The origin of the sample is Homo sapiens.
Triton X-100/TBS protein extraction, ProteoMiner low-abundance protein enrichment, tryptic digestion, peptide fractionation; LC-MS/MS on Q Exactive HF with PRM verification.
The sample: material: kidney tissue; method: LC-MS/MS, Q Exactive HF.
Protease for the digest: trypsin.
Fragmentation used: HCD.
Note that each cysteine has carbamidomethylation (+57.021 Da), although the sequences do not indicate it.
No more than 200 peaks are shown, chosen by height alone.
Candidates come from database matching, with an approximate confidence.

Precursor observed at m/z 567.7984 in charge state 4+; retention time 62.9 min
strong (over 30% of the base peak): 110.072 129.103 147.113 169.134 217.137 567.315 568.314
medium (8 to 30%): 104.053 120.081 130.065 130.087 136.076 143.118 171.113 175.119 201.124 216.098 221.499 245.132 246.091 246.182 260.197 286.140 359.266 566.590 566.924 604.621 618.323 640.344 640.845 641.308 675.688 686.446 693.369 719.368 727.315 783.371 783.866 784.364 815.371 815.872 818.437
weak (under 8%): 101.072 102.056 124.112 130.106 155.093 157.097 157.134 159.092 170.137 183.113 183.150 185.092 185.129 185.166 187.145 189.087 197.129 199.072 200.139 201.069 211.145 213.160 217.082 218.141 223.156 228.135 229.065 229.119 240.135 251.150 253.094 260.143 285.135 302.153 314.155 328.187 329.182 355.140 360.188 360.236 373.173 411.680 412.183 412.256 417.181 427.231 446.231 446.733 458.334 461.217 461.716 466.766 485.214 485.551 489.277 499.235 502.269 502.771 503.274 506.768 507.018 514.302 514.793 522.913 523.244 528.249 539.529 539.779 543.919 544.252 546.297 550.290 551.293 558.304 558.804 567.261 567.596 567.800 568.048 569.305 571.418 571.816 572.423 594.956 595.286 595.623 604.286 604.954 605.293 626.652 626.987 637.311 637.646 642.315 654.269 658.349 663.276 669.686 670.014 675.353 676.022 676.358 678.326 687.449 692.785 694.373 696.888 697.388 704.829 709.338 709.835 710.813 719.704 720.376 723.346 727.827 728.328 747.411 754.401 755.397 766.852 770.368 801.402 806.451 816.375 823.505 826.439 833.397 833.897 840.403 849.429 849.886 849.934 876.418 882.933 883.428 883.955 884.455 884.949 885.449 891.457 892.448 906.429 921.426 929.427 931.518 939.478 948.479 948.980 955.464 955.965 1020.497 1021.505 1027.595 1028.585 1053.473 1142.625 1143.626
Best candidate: LMKEDGTTLHDGFHDLVVLK, near certain, 99%
Modifications: none
Precursor error: +1.1 ppm
Share of listed intensity explained: 37%
Bond coverage: 17 of 19
Protein: Dedicator of cytokinesis protein 2 (DOCK2, Q92608)
Observed mass: 2267.164 Da
Residues whose order the peaks leave open: G6-T7, G12-F13
Annotated peaks: 102.056 imm. E, 104.053 imm. M, 110.072 imm. H, 120.081 imm. F, 129.103 y1-H2O+, 130.087 y1-NH3+, 130.106 y1-H2O+ isotope, 147.113 y1+, 217.137 a2+, 218.141 a2+ isotope, 245.132 b2+, 260.197 y2+, 328.187 DLV internal, 359.266 y3+, 373.173 KED internal, 412.256 y7++, 427.231 y11+++, 458.334 y4+, 502.269 b4+, 503.274 b4+ isotope, 506.768 y18++++, 507.018 y18++++ isotope, 514.302 y9++, 528.249 b14+++, 539.529 y19++++, 539.779 y19++++ isotope, 567.800 prec++++, 568.048 prec++++ isotope, 571.418 y5+, 571.816 y10++, 572.423 y5+ isotope, 604.286 b16+++, 604.621 b16+++ isotope, 604.954 b16+++ 2nd isotope, 605.293 b16+++ 3rd isotope, 637.311 b17+++, 637.646 b17+++ isotope, 640.344 y11++, 640.845 y11++ isotope, 675.353 y18+++, 675.688 y18+++ isotope, 676.022 y18+++ 2nd isotope, 676.358 y18+++ 3rd isotope, 686.446 y6+, 687.449 y6+ isotope, 696.888 y12++, 697.388 y12++ isotope, 723.346 b13++, 747.411 y13++, 823.505 y7+, 826.439 y15++, 876.418 b8+, 883.955 y16++, 884.455 y16++ isotope, 884.949 y16++ 2nd isotope, 885.449 y16++ 3rd isotope, 939.478 y17-H2O++, 948.479 y17++, 948.980 y17++ isotope, 955.464 b17++, 955.965 b17++ isotope, 1027.595 y9+, 1142.625 y10+, 1143.626 y10+ isotope